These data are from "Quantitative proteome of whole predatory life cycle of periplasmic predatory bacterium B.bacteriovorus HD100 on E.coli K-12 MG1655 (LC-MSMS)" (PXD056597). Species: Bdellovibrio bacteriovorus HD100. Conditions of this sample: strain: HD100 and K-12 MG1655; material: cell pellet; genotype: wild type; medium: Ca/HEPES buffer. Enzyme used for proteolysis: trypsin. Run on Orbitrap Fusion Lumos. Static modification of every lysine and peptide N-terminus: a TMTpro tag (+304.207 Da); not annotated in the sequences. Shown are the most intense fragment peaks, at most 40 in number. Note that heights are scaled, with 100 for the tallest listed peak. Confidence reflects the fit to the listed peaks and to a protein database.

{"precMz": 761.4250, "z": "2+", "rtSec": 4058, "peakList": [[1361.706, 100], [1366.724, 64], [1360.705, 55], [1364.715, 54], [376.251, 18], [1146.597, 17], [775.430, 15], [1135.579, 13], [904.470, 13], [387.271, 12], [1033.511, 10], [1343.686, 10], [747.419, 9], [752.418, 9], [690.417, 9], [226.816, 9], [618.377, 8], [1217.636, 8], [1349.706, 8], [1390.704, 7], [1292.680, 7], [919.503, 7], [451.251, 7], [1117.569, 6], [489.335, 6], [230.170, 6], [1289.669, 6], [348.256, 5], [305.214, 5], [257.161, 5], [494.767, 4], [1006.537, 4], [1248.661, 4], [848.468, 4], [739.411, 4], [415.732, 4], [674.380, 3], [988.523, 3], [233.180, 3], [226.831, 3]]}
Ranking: {"ALEETASEIVR": "99%"}
Mods: only the fixed ones; Calculated mass: 1520.8371 Da; Matched intensity: 33%; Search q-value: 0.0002; Source protein: Putative pyruvate, phosphate dikinase regulatory protein (Bd1093, Q6MNY2); Location: 257-267; Observed mass: 1520.835 Da
Fragment assignments: [(376.251, "b1"), (1146.597, "y10"), (775.430, "y7"), (1135.579, "b8"), (904.470, "y8"), (387.271, "y3"), (1033.511, "y9"), (747.419, "b4"), (752.418, "precursor-H2O++"), (618.377, "b3"), (919.503, "b6"), (1117.569, "b8-H2O"), (489.335, "b2"), (348.256, "a1"), (305.214, "intact tag"), (257.161, "y2-NH3"), (1006.537, "b7"), (1248.661, "b9"), (848.468, "b5"), (674.380, "y6"), (988.523, "b7-H2O")]